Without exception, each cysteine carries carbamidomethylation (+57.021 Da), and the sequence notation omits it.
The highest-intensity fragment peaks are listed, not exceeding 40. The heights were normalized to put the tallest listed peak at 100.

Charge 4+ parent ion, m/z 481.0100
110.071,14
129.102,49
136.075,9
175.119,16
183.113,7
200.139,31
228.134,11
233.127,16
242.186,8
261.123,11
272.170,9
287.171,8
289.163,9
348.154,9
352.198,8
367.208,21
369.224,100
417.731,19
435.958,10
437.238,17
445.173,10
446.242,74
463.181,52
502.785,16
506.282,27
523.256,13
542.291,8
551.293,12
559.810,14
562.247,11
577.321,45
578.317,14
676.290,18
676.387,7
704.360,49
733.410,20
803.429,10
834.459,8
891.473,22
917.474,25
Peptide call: KIPYSDVNIGTGVAHPPR
Estimated probability: 0.99
Modified residues: none; Molecular formula: C86H137N25O25; Calculated mass: 1920.0217 Da; Matched intensity: 86%; Bond coverage: 13 of 17; Organism: Homo sapiens; Precursor neutral mass: 1920.011 Da; Residues the ladder does not order: K1-I2, P3-D6
Assignments: 369.224 = y3, 446.242 = y9++, 463.181 = internal PYSD, 704.360 = b6, 577.321 = y5, 200.139 = internal NI-CO, 506.282 = y4, 917.474 = b8, 891.473 = y9, 367.208 = y7++, 733.410 = y7, 417.731 = y8++, 676.290 = internal PYSDVN, 437.238 = y9-H2O++, 233.127 = internal PY-CO, 175.119 = y1, 502.785 = y10++, 110.071 = Imm-H, 559.810 = y11++, 551.293 = y11-NH3++, 228.134 = internal NI, 261.123 = internal PY, 562.247 = internal PYSDV, 803.429 = b7, 289.163 = y5++, 272.170 = y2, 136.075 = Imm-Y, 348.154 = internal PYS, 242.186 = b2, 352.198 = y3-NH3, 834.459 = y8, 676.387 = y6

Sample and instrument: Origin (species): Homo sapiens. The technique used to fragment the peptides was HCD.